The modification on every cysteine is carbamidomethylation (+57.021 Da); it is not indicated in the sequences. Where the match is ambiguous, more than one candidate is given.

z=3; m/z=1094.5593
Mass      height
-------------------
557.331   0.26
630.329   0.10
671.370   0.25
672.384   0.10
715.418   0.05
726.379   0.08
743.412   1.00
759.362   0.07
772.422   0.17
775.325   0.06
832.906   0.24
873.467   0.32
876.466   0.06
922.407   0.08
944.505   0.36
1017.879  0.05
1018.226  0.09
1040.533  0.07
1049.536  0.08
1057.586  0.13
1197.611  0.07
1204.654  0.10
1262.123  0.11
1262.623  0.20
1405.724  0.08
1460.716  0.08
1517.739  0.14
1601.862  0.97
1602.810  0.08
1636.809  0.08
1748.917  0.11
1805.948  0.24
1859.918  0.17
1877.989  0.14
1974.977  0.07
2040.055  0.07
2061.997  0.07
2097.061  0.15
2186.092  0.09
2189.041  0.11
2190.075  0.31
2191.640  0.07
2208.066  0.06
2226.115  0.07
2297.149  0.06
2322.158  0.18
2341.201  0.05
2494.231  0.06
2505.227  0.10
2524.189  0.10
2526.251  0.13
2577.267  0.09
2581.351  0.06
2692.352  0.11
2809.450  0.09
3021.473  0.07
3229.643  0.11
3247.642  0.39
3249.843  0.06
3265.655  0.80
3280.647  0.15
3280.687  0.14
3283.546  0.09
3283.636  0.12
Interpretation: LLQM(ox)SGIPEAEGYAGFPVGGSFLATTNPDVVK
Match confidence: fairly high
Alternatives: LLQMSGIP(ox)EAEGYAGFPVGGSFLATTNPDVVK [very low]
Modifications: oxidation on M4 | Elemental formula: C148H229N35O47S | Calculated monoisotopic mass: 3280.6326 Da | Precursor error: +7.2 ppm | Share of listed intensity explained: 40% | Neutral mass: 3280.656 Da | Order not shown by the fragments: L1-I7, P8-E9, Y13-A14, P17-V18, G19-S21, P28-K32
Explained peaks for the leading candidate: y5 = 557.331, y6 = 671.370, y7 = 772.422, y8 = 873.467, y9 = 944.505, y21-NH3++ = 1040.533, y10 = 1057.586, y11 = 1204.654, y25++ = 1262.123, y25++ M+1 = 1262.623, y14 = 1405.724, y16 = 1601.862, y17 = 1748.917, y18 = 1805.948, b18-NH3 = 1859.918, y20 = 2040.055, y21 = 2097.061, b22-NH3 = 2208.066, y22 = 2226.115, y23 = 2297.149, y25-H2O = 2505.227

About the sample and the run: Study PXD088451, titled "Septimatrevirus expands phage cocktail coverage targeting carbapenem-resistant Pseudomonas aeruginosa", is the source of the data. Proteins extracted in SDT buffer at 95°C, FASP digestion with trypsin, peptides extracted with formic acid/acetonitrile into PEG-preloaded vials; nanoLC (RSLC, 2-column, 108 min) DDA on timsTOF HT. Proteins were proteolysed with trypsin. The data come from timsTOF HT.